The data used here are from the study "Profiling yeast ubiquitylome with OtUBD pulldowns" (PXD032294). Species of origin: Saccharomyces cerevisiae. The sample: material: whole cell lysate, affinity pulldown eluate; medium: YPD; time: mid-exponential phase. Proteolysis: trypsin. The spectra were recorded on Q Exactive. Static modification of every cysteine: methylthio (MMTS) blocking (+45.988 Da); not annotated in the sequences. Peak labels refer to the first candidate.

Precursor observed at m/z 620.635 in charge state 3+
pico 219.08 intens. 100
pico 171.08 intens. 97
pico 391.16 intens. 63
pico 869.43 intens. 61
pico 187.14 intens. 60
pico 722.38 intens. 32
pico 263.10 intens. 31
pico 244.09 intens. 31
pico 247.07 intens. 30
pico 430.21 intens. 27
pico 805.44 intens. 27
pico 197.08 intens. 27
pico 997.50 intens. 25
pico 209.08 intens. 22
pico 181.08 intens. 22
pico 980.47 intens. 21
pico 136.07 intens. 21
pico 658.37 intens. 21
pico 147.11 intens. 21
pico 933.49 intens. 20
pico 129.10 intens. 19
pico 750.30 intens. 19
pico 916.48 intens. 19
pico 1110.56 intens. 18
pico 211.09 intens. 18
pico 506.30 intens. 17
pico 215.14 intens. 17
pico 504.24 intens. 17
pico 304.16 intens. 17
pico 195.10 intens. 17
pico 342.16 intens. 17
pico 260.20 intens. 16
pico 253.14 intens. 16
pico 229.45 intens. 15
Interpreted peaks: 147.11 [y1+] | 260.20 [y2+] | 506.30 [y4+] | 722.38 [y6+] | 869.43 [y7+] | 997.50 [y8+] | 247.07 [b2+] | 750.30 [b6+] | 129.10 [y1-H2O+] | 658.37 [y6-CH4SO+] | 805.44 [y7-CH4SO+] | 980.47 [y8-NH3+] | 219.08 [a2+] | 391.16 [internal FDQ] | 504.24 [internal FDQI]
Best match: DMFDQIIQFTDM[Oxidation]VIK
Confidence: confident
Modifications: oxidation on M12
Formula: C83H130N18O26S2
Theoretical neutral mass: 1858.8845 Da
Bond coverage: 8 of 14
Order not fixed by the main ion series: D1-M2, F3-I6, T10-D11, M12-V13